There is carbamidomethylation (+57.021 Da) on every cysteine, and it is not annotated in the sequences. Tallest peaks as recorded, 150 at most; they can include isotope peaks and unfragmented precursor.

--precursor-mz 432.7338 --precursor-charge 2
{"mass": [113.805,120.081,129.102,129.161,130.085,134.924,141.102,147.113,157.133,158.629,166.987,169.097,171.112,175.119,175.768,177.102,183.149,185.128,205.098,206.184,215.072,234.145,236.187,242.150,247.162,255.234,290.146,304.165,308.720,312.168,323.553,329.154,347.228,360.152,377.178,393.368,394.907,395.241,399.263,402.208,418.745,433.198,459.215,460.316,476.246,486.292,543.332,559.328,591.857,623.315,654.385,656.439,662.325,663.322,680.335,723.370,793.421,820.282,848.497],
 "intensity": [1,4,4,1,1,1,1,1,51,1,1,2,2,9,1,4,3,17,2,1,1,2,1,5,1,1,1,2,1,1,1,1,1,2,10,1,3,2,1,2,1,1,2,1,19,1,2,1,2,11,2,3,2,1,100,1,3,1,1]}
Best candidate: ALGFVSDR (99%)
Modifications: none
Calculated monoisotopic mass: 863.4501 Da
Precursor mass error: +3.4 ppm
Bonds covered: 7 of 7
Precursor neutral mass: 863.453 Da
Peak assignments:
- y1, 175.119
- y2, 290.146
- y3, 377.178
- y4, 476.246
- y5, 623.315
- y6, 680.335
- y7, 793.421
- b2, 185.128
- b3, 242.150
- y3-NH3, 360.152
- y4-NH3, 459.215
- y6-H2O, 662.325
- a2, 157.133
- internal LG, 171.112
- internal GF-CO, 177.102
- internal GF, 205.098
- internal GFV, 304.165
- Imm-F, 120.081

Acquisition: Sampled organism(s): Homo sapiens. Protein cleavage by trypsin. Spectra were acquired by HCD fragmentation.